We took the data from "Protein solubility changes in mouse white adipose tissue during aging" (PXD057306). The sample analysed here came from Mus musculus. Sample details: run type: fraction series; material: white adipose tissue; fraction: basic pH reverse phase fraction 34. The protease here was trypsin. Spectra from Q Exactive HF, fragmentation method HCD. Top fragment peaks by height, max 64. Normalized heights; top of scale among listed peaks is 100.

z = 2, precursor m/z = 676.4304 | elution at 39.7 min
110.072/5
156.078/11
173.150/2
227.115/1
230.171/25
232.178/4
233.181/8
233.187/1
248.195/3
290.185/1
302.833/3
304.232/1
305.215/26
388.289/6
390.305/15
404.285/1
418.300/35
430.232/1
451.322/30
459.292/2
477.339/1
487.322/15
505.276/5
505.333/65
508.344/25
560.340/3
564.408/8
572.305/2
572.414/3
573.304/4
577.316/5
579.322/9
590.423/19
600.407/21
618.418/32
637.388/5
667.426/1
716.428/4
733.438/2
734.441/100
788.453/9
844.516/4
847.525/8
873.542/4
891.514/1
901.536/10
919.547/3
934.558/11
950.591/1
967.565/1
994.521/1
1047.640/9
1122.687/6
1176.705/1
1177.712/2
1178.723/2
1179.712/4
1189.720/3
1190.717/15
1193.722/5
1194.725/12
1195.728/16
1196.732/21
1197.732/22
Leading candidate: (+304.21)-LSIPEGK(+304.21)
Posterior probability: 50%
Also possible: (+304.21)-LSLPEGK(+304.21), 50%
Leucine and isoleucine cannot be told apart here.
Measured neutral mass: 1350.846 Da
Marked peaks under the best match: 451.32 y1, 508.34 y2, 637.39 y3, 734.44 y4, 847.53 y5, 934.56 y6, 418.30 b1, 505.33 b2, 618.42 b3, 844.52 b5, 901.54 b6, 716.43 y4-18, 487.32 b2-18, 600.41 b3-18, 390.31 a1, 477.34 a2, 590.42 a3, 873.54 a6, 667.43 precursor-18^2+, 305.22 intact tag